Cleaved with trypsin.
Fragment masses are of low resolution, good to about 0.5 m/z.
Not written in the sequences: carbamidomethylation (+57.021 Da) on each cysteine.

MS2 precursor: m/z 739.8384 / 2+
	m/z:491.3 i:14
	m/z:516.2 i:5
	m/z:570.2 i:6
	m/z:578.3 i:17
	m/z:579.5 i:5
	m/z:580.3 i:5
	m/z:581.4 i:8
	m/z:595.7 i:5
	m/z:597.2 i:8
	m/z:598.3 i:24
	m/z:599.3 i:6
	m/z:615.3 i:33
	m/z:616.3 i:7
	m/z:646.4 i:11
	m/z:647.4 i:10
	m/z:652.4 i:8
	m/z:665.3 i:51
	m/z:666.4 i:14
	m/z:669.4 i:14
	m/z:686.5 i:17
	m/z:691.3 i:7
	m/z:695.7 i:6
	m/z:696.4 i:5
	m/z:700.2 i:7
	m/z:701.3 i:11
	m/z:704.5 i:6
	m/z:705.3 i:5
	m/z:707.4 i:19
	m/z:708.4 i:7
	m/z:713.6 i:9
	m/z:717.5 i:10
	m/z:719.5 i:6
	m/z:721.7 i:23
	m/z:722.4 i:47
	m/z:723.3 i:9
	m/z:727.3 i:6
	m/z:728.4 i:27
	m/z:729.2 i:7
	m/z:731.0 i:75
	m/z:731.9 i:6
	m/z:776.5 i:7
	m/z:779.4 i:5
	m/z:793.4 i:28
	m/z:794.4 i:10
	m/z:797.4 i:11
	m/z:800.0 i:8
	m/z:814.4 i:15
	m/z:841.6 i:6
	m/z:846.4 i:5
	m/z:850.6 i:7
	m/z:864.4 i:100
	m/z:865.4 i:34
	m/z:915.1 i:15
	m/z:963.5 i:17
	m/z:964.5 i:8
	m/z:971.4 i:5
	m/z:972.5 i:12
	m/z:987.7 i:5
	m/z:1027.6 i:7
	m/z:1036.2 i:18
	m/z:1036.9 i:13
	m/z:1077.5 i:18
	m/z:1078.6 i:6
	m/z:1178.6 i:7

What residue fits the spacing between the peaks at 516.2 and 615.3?
Between the peaks lies a gap of 99.1, matching valine (V), for which the residue mass is 99.1.

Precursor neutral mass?
The expression (m/z − 1.00728) × 2 evaluates to 1477.662 Da.

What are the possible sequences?
ANDTNVAQSSSEQK 99%

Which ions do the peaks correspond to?
491.3	y4
578.3	y5
665.3	y6
793.4	y7
864.4	y8
963.5	y9
1077.5	y10
1178.6	y11
704.5	y13(2+)
516.2	b5
615.3	b6
686.5	b7
814.4	b8
846.4	y8-18
597.2	b6-18
598.3	b6-17
669.4	b7-17
797.4	b8-17
971.4	b10-17
731.0	p-18(2+)
599.3	b6-17 isotope
616.3	b6 isotope
666.4	y6 isotope
794.4	y7 isotope
865.4	y8 isotope
964.5	y9 isotope
1078.6	y10 isotope

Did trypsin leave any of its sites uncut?
No.